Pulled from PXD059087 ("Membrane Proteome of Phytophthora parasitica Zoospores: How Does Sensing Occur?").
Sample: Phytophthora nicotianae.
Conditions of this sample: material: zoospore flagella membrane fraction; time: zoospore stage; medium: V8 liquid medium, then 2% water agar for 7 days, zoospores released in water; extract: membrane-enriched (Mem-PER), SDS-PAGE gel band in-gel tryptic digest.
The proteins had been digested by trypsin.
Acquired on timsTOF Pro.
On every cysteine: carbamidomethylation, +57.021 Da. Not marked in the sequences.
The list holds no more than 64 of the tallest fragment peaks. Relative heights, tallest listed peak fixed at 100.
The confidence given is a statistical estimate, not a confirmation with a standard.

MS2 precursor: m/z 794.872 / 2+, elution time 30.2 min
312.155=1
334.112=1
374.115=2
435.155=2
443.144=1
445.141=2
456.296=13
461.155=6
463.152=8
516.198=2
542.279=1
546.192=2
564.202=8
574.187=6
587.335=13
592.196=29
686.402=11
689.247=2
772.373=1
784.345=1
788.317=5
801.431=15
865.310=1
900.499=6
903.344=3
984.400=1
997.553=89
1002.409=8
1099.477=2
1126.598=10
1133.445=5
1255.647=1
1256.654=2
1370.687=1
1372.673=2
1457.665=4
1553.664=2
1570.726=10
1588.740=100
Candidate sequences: {"MSDEEPVDVMPAIR": "high"}
Modifications: none
Theoretical neutral mass: 1587.7273 Da
Matched intensity: 92%
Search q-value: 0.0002
Neutral mass: 1587.729 Da
Ion assignments: internal PVD 312.155, b3 334.112, a4 435.155, b4-H2O 445.141, y4 456.296, internal SDEE 461.155, b4 463.152, a5 564.202, b5-H2O 574.187, y5 587.335, b5 592.196, y6 686.402, b6 689.247, b7 788.317, y7 801.431, y8 900.499, b8 903.344, b9-H2O 984.400, y9 997.553, b9 1002.409, y10 1126.598, b10 1133.445, y11 1255.647, y11 M+1 1256.654, y12 1370.687, prec 1588.740